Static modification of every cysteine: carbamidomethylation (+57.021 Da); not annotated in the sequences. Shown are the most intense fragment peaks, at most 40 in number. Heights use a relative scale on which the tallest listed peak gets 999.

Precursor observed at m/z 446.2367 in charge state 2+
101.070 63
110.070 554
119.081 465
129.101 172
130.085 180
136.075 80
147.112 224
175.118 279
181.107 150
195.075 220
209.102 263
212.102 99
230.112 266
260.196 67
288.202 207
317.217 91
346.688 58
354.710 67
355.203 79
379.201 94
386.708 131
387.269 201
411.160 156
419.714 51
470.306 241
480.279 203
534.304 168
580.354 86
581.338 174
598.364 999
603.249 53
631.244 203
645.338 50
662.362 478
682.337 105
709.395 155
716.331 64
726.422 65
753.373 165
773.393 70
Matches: {"TQQM(+15.99)VLR": "99%"}
Mods: oxidation on M4
Formula: C36H66N12O12S
Calculated mass: 890.4644 Da
Precursor error: -6.2 ppm
Explained intensity: 43%
Source protein: Glycosidase (Fjoh_0171, A5FNK7)
Order not fixed by the main ion series: T1-Q2
Annotated peaks: 101.070 -> imm(Q), 175.118 -> y1, 212.102 -> b2-H2O, 230.112 -> b2, 288.202 -> y2, 387.269 -> y3, 470.306 -> y4-CH4SO, 534.304 -> y4, 598.364 -> y5-CH4SO, 645.338 -> y5-NH3, 662.362 -> y5, 726.422 -> y6-CH4SO, 773.393 -> y6-NH3
Probably mixed in: HASDYGLK (2+), giving 147.112 -> y1, 209.102 -> b2, 260.196 -> y2, 317.217 -> y3, 411.160 -> b4, 480.279 -> y4, 631.244 -> b6, 682.337 -> y6, 753.373 -> y7

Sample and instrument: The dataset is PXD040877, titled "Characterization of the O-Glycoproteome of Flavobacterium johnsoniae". Sample from Flavobacterium johnsoniae UW101. The sample: strain: UW101; material: soluble fraction; extract: SDS-PAGE gel bands, trypsin digest. Proteolysis was carried out with trypsin. Data were collected on Orbitrap Fusion Lumos.